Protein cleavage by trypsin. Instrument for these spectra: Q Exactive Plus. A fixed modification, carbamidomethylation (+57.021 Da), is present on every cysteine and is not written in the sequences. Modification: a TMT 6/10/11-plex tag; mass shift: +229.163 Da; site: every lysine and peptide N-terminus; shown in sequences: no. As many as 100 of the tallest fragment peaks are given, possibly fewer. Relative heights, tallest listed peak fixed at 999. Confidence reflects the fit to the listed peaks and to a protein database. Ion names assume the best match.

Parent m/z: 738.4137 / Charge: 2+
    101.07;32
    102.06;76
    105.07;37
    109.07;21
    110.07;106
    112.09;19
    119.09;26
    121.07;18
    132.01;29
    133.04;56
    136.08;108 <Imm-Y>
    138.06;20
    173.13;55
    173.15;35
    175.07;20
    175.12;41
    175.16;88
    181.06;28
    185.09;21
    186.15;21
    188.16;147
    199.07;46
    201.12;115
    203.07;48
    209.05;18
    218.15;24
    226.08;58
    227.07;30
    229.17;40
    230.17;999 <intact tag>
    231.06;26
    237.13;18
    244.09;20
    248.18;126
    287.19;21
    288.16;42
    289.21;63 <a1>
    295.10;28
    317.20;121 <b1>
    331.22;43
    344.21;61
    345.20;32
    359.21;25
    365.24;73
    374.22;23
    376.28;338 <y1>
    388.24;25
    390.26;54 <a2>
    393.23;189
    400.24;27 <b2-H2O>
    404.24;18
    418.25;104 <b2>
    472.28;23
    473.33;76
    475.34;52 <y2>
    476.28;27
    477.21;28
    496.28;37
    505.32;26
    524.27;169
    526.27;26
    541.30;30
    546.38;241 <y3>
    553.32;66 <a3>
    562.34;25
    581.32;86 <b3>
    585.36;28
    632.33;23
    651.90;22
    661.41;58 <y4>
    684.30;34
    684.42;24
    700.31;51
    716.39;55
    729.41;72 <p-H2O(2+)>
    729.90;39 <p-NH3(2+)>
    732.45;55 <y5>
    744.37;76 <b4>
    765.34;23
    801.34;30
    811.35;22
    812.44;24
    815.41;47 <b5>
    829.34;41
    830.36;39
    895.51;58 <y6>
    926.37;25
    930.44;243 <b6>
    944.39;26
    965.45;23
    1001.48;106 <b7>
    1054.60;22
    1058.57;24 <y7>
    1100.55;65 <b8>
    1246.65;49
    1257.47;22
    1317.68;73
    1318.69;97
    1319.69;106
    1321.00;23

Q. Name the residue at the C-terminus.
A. K, lysine.

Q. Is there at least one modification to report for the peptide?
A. No, none.

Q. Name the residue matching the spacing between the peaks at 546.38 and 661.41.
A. The spacing comes out at 115.03. That corresponds to aspartate (D), residue mass 115.03.

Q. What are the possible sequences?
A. STYYADAVK (confident)

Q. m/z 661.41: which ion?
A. Assignment for m/z 661.41: y4, i.e. the last 4 residues (DAVK), charge 1+.

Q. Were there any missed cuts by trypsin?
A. None.